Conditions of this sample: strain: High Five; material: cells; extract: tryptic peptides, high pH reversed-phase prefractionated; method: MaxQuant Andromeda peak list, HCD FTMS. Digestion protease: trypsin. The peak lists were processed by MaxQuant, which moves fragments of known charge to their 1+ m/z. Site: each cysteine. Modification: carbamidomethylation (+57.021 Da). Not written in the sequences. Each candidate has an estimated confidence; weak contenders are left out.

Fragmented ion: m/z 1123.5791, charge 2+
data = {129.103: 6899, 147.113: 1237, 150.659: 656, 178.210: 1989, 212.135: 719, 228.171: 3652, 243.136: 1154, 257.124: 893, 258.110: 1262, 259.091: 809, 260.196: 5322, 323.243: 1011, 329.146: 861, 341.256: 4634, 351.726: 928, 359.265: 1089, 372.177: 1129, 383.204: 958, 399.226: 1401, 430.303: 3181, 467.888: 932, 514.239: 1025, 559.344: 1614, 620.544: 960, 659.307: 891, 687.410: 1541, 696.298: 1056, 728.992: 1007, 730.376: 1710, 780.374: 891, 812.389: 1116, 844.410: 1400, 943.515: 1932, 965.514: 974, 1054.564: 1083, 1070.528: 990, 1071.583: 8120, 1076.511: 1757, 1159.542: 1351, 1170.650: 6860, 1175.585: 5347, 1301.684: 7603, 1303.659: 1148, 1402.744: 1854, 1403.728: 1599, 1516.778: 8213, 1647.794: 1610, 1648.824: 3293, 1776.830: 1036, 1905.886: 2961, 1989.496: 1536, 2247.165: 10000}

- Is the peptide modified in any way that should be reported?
  No, there is none to report.

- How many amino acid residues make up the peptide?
  The peptide has 19 residues.

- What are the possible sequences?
  * VKIEEMNTMVQQQQEAVIK [confident]

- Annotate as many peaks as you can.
  y13 at 1516.778; y9 at 1071.583; y11 at 1301.684; y1-H2O at 129.103; y10 at 1170.650; b10 at 1175.585; y2 at 260.196; b3 at 341.256; b2 at 228.171; y4 at 430.303; y16 at 1905.886; y8 at 943.515; y12 at 1402.744; b9 at 1076.511; b6 at 730.376; y5 at 559.344; y14 at 1647.794; y6 at 687.410; b7 at 844.410; QE internal at 258.110; y1 at 147.113; IE internal at 243.136; b11 at 1303.659; IEE internal at 372.177; y3 at 359.265; y9-NH3 at 1054.564; y15 at 1776.830; b3-H2O at 323.243; QQ internal at 257.124; b13^2 at 780.374; QEA internal at 329.146; EE internal at 259.091

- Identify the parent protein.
  V-type proton ATPase subunit G (LOC113493730, A0A7E5VH41, Trichoplusia ni), residues 79 to 97.

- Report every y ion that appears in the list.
  y1, y2, y3, y4, y5, y6, y8, y9, y10, y11, y12, y13, y14, y15 and y16.

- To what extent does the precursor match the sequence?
  The expected m/z is 1123.5796, making the error -0.4 ppm.